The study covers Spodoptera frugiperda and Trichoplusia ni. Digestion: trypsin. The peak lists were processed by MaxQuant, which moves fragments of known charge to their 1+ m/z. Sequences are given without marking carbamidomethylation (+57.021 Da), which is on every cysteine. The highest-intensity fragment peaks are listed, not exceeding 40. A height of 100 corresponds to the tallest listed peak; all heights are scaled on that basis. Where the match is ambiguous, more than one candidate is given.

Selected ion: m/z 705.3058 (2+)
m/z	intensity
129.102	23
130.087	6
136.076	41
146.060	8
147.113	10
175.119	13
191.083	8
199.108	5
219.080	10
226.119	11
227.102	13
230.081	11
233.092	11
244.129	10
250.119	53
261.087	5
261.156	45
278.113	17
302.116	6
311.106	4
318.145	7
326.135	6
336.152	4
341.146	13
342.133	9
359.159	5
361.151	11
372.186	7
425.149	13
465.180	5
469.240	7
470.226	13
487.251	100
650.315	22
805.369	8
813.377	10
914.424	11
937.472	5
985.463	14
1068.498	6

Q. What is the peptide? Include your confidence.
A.
#1 NYM[Oxidation]ATYYPENK - 99%

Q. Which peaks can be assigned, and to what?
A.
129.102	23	y1-H2O
130.087	6	y1-NH3
136.076	41	imm(Y)
146.060	8	?
147.113	10	y1
175.119	13	?
191.083	8	internal-M[Oxidation]A-CO
199.108	5	internal-PE-CO
219.080	10	internal-M[Oxidation]A
226.119	11	?
227.102	13	internal-PE
230.081	11	?
233.092	11	?
244.129	10	y2-NH3
250.119	53	a2
261.087	5	b2-NH3
261.156	45	y2
278.113	17	b2
302.116	6	?
311.106	4	internal-YM[Oxidation]
318.145	7	?
326.135	6	?
336.152	4	?
341.146	13	internal-PEN
342.133	9	?
359.159	5	?
361.151	11	b3-CH4SO
372.186	7	y3-H2O
425.149	13	b3
465.180	5	?
469.240	7	y4-H2O
470.226	13	y4-NH3
487.251	100	y4
650.315	22	y5
805.369	8	?
813.377	10	y6
914.424	11	y7
937.472	5	?
985.463	14	y8
1068.498	6	y9-CH4SO